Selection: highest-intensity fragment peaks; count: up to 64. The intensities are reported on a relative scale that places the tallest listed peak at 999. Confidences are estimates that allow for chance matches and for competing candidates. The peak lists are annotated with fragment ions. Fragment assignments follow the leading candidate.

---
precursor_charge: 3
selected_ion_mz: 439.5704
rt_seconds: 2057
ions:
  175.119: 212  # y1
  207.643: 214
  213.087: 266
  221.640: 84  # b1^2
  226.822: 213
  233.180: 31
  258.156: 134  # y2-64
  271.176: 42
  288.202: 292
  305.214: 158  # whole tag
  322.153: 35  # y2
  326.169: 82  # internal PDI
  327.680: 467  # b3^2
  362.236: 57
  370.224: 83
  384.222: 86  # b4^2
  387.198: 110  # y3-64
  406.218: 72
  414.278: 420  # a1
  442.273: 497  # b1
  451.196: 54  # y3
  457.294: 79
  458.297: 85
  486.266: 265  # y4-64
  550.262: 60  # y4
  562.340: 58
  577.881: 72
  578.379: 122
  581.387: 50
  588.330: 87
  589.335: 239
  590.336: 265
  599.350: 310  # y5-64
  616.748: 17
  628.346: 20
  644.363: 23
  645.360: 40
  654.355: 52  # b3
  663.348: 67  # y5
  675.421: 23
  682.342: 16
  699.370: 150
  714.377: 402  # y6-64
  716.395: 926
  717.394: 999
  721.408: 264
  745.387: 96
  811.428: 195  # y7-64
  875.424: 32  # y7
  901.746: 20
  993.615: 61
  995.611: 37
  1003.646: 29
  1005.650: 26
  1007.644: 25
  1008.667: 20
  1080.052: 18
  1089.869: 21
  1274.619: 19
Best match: (+304.21)-HPDIVEM(+15.99)R, probability 99%
Modified residues: a TMTpro tag on the N-terminus and oxidation on M7
Formula: C50[13C]7H94N14[15N]2O17S
Calculated monoisotopic mass: 1315.6879 Da
Mass error: +1.1 ppm
Share of listed intensity explained: 42%
Organism: Bdellovibrio bacteriovorus
Observed mass: 1315.689 Da

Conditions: Species sampled: Bdellovibrio bacteriovorus HD100. The sample: strain: HD100 and K-12 MG1655; material: cell pellet; genotype: wild type; medium: Ca/HEPES buffer. Cleavage enzyme: trypsin. Spectrometer: Orbitrap Fusion Lumos.